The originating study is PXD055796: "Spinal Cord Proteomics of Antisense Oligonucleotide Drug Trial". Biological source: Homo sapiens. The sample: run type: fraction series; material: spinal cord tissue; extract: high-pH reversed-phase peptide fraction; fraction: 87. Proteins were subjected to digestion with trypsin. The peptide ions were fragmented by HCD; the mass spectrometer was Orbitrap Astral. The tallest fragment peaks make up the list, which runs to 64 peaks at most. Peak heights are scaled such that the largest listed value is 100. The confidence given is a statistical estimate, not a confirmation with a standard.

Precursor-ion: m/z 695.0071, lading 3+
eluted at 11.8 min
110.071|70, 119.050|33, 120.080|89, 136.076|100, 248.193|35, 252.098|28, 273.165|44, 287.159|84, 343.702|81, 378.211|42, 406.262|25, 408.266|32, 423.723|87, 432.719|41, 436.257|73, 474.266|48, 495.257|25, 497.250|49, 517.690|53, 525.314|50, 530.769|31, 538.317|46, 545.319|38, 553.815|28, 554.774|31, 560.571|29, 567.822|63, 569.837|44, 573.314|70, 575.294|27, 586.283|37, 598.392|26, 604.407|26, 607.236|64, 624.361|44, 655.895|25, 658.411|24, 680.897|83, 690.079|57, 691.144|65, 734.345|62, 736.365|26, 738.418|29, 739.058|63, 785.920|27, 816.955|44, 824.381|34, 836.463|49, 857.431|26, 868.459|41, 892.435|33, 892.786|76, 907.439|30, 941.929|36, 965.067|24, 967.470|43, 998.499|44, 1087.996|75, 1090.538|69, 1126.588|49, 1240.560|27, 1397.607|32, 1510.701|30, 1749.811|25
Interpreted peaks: 474.27: y4, 734.35: y6, 1090.54: y9, 1397.61: y11, 1510.70: y12, 824.38: y13++, 436.26: b1, 573.31: b2, 287.16: b2++, 343.70: b3++, 423.72: b4++, 497.25: b5++, 586.28: y5-NH3, 408.27: a1, 545.32: a2, 658.41: a3, 110.07: Imm-H, 120.08: Imm-F
Shortlist:
1. (+304.21)-MHLC(+57.02)FENLMEGIER 99%
Modifications: a TMTpro tag on the N-terminus and carbamidomethylation on C4
Molecular formula: C83[13C]7H144N22[15N]2O26S3
Monoisotopic mass: 2082.0021 Da
Matched intensity: 34%
Backbone bonds with an ion: 7 of 13
Protein match: Exportin-7 (XPO7, Q9UIA9)
Residues: 1035-1048
Observed mass: 2081.999 Da
Cleavage: one end was not made by the enzyme
Order not shown by the fragments: E6-L8, M9-E10, G11-R14